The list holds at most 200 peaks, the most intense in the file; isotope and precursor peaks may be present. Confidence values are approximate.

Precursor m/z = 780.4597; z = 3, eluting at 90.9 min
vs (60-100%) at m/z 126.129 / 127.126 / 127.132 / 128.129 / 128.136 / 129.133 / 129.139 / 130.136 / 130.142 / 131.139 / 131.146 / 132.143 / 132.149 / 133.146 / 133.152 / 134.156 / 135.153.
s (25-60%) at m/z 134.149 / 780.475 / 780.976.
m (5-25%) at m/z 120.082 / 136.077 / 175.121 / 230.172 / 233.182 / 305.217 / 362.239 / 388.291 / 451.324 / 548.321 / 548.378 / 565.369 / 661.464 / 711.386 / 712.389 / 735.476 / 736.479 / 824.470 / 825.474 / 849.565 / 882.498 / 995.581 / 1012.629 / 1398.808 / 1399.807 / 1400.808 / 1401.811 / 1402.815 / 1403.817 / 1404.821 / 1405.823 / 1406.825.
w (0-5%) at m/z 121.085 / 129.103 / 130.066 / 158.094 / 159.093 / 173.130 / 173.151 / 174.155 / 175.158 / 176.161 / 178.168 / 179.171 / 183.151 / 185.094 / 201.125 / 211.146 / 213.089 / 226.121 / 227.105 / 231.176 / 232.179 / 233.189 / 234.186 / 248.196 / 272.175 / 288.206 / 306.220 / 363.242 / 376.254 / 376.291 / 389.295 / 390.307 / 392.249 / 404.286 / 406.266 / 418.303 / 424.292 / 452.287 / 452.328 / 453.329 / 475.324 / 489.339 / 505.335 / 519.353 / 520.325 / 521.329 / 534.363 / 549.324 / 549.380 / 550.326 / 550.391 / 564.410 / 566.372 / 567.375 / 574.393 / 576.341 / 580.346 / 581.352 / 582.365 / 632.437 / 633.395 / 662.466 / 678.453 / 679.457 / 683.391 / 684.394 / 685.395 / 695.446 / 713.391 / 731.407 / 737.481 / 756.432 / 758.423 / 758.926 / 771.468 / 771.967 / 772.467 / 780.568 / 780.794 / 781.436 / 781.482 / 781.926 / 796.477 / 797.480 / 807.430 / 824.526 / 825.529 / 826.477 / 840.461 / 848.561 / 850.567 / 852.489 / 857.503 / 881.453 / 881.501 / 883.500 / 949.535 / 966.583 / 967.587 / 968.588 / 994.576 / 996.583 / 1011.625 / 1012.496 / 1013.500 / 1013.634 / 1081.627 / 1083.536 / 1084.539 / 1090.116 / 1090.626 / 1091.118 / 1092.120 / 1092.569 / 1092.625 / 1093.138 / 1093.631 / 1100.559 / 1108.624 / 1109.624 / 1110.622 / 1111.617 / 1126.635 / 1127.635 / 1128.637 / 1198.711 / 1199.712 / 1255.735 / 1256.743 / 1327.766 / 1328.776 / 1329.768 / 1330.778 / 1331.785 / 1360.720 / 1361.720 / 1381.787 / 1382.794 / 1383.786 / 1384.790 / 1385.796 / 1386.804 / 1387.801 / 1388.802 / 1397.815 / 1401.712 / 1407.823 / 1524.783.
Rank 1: [TMTpro]-FQWDMAK[TMTpro]YPIK[TMTpro]
Est. probability: 99%
Competing matches: -
Molecular formula: C93[13C]21H174N18[15N]6O25S
Calculated monoisotopic mass: 2338.3329 Da
Intensity explained: 73%
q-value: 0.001
From protein: V-type proton ATPase subunit C 1 (Atp6v1c1, Q9Z1G3)
Protein positions: 105-115
Interpreted peaks:
120.082: F immonium
121.085: F immonium+i
126.129: reporter
127.126: reporter
127.132: reporter
128.129: reporter
128.136: reporter
129.133: reporter
129.139: reporter
130.136: reporter
130.142: reporter
131.139: reporter
131.146: reporter
132.143: reporter
132.149: reporter
133.146: reporter
133.152: reporter
134.149: reporter
134.156: reporter
135.153: reporter
136.077: Y immonium
159.093: W immonium
305.217: whole tag
306.220: whole tag+i
424.292: a1
451.324: y1
452.287: b1
452.328: y1+i
453.329: y1+2i
564.410: y2
580.346: b2
581.352: b2+i
661.464: y3
662.466: y3+i
758.423: b7²⁺
824.526: y4
825.529: y4+i
881.453: b4
1012.496: b5
1013.500: b5+i
1083.536: b6
1084.539: b6+i

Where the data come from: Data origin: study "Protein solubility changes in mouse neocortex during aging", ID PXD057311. The analysed material came from Mus musculus. The proteins underwent trypsin digestion. The peptide ions were fragmented by HCD; the mass spectrometer was Orbitrap Exploris 480.